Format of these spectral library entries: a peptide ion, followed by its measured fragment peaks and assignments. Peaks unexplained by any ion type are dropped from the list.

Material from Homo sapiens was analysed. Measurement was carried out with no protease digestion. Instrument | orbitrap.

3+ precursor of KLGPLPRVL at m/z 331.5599
70.066(42) <imm(P)>
72.082(4) <imm(V)>
84.082(14) <imm(K-NH3)>
86.097(54) <imm(L/I)>
101.108(3) <a1>
127.087(3) <int(GP-CO)>
141.103(6) <b3-H2O++>
155.082(6) <int(GP)>
224.177(4) <b2-H2O>
242.667(9) <y4++>
254.162(11) <int(PR)>
268.166(7) <int(LGP)>
282.183(3) <b3-NH3>
299.208(31) <b3>
353.230(3) <int(PRV)>
370.247(3) <y3-NH3>
379.236(2) <b4-NH3>
387.272(5) <y3>
396.261(19) <b4>
467.300(3) <y4-NH3>
484.325(100) <y4>
How sure: very strong

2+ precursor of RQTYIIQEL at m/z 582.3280
86.097(96) <imm(L/I)>
101.072(13) <imm(Q)>
102.056(9) <imm(E)>
132.103(24) <y1>
136.076(15) <imm(Y)>
230.114(4) <int(QT)>
240.098(5) <int(QE-H2O)>
242.150(12) <int(IQ)>
243.135(45) <y2-H2O>
258.109(13) <int(QE)>
371.193(25) <y3-H2O>
521.282(4) <a4>
549.279(22) <b4>
634.369(31) <a5>
662.364(100) <b5>
747.454(42) <a6>
775.447(72) <b6>
875.512(22) <a7>
903.514(48) <b7>
1004.552(5) <a8>
1032.552(11) <b8>
How sure: very strong

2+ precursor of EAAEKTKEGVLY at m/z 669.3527
102.054(28) <a1>
136.076(26) <imm(Y)>
173.093(72) <a2>
183.077(32) <b2-H2O>
201.088(87) <b2>
254.114(19) <b3-H2O>
272.125(24) <b3>
295.166(96) <y2>
578.817(17) <b11++>
660.348(66) <precursor-H2O++>
708.394(15) <y6>
809.442(41) <y7>
937.534(70) <y8>
1025.530(35) <b10-H2O>
1043.542(47) <b10>
1066.577(20) <y9>
1137.612(100) <y10>
How sure: very strong

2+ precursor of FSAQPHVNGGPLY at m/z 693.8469
101.071(10) <imm(Q)>
120.081(52) <imm(F)>
136.076(44) <imm(Y)>
182.082(33) <y1>
183.150(26) <int(PL-CO)>
200.103(10) <int(AQ)>
207.113(22) <a2>
211.145(15) <int(PL)>
217.099(18) <b2-H2O>
235.111(24) <b2>
392.219(12) <y3>
434.205(10) <b4>
498.239(9) <b10++>
546.767(8) <b11++>
562.273(25) <int(PHVNGG)>
668.315(9) <b6>
767.384(12) <b7>
881.426(7) <b8>
953.482(31) <y9>
978.444(14) <b10-NH3>
995.471(100) <b10>
1152.563(7) <y11>
1177.607(9) <a12>
1205.604(10) <b12>
How sure: very strong